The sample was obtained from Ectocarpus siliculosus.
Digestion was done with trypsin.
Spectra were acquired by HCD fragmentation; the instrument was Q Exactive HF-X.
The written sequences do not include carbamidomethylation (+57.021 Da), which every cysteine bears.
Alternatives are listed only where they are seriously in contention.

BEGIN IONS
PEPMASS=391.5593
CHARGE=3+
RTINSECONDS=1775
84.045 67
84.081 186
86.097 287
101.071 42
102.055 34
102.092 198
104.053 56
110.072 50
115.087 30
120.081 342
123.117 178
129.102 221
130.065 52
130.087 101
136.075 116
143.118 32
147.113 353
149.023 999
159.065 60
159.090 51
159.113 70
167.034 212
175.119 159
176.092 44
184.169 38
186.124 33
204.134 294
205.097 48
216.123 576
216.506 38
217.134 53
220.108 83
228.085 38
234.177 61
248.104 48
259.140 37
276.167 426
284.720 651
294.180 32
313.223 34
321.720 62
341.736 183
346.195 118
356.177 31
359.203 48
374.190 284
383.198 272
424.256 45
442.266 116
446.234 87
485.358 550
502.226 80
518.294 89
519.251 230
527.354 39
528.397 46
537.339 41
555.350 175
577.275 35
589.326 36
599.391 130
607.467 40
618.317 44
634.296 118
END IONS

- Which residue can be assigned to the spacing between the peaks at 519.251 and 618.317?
  gap=99.066; residue=valine (V); residue mass=99.068

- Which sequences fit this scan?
  KAIEIVQDTR
Certainty: high, 99%

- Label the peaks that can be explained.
  175.119 y1 +R; 276.167 y2 +T; 519.251 y4 +QD; 618.317 y5 +V; 313.223 b3 +KAI; 442.266 b4 +E; 555.350 b5 +I; 259.140 y2-17; 502.226 y4-17; 424.256 b4-18; 537.339 b5-18; 527.354 a5; 84.045 imm(E-18); 84.081 imm(K-17); 86.097 imm(L/I); 101.071 imm(Q); 102.055 imm(E)

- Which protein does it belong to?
  U-box domain-containing protein (Esi_0002_0265, D7FQB4), residues 207 to 216.

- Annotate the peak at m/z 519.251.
  At m/z 519.251 the ion is y4, which denotes the last 4 residues (QDTR), charge 1+.

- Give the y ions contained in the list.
  y1, y2, y4 and y5.

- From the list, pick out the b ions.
  b3, b4 and b5.